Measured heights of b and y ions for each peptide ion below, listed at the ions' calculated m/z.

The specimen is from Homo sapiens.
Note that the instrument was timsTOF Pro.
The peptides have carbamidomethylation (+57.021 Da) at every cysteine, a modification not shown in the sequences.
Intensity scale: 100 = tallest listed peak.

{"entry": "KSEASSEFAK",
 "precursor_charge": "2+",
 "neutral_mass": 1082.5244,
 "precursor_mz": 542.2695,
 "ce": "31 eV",
 "mz_array": [365.218, 581.293, 668.325, 719.321, 739.362, 866.389, 868.405, 955.437],
 "intensity_array": [100, 23, 44, 67, 33, 34, 29, 40],
 "ann": ["y3", "y5", "y6", "b7", "y7", "b8", "y8", "y9"]}

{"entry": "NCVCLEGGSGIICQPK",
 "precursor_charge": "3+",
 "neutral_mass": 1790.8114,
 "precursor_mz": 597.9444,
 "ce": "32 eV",
 "mz_array": [244.166, 275.081, 372.224, 374.149, 379.715, 532.255, 534.180, 573.285, 645.339, 647.264, 758.423, 776.307, 815.444, 833.328, 839.391, 902.476, 959.498, 977.382, 1016.519, 1034.403, 1145.562, 1147.487],
 "intensity_array": [51, 30, 19, 44, 41, 59, 40, 20, 100, 40, 53, 24, 38, 30, 22, 45, 9, 32, 57, 15, 17, 12],
 "ann": ["y2", "b2", "y3", "b3", "y6++", "y4", "b4", "y11++", "y5", "b5", "y6", "b6", "y7", "b7", "y15++", "y8", "y9", "b9", "y10", "b10", "y11", "b11"]}

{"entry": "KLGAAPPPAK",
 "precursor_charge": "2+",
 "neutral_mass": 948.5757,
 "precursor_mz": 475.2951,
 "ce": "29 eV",
 "mz_array": [315.203, 412.255, 441.282, 509.308, 538.335, 580.345, 635.388, 651.382, 708.404, 732.440, 803.477, 821.488],
 "intensity_array": [44, 70, 57, 100, 29, 23, 24, 39, 45, 48, 32, 57],
 "ann": ["y3", "y4", "b5", "y5", "b6", "y6", "b7", "y7", "y8", "b8", "b9", "y9"]}

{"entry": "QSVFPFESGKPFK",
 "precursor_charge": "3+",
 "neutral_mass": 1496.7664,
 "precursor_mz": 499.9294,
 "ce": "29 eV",
 "mz_array": [216.098, 294.181, 315.166, 391.234, 462.235, 470.250, 518.777, 519.329, 559.287, 576.350, 592.311, 663.382, 685.361, 706.356, 792.425, 939.493, 1036.546, 1183.615],
 "intensity_array": [26, 46, 20, 77, 15, 24, 68, 28, 14, 26, 27, 94, 7, 18, 100, 46, 33, 6],
 "ann": ["b2", "y2", "b3", "y3", "b4", "y8++", "y9++", "y4", "b5", "y5", "y10++", "y6", "y12++", "b6", "y7", "y8", "y9", "y10"]}

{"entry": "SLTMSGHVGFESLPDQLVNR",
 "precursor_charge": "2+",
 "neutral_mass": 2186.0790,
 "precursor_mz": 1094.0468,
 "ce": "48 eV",
 "mz_array": [520.244, 629.373, 714.324, 813.392, 841.453, 870.414, 1017.482, 1146.525, 1170.611, 1374.701],
 "intensity_array": [100, 40, 86, 47, 83, 53, 45, 49, 18, 78],
 "ann": ["b5", "y5", "b7", "b8", "y7", "b9", "b10", "b11", "y10", "y12"]}

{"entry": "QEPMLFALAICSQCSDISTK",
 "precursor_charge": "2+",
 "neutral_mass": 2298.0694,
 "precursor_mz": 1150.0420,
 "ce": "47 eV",
 "mz_array": [335.193, 448.277, 599.286, 810.366, 817.391, 930.475, 1001.512, 1025.457, 1114.597, 1185.487, 1369.609],
 "intensity_array": [92, 91, 58, 61, 43, 62, 34, 95, 34, 100, 68],
 "ann": ["y3", "y4", "b5", "y7", "b7", "b8", "b9", "y9", "b10", "y10", "y12"]}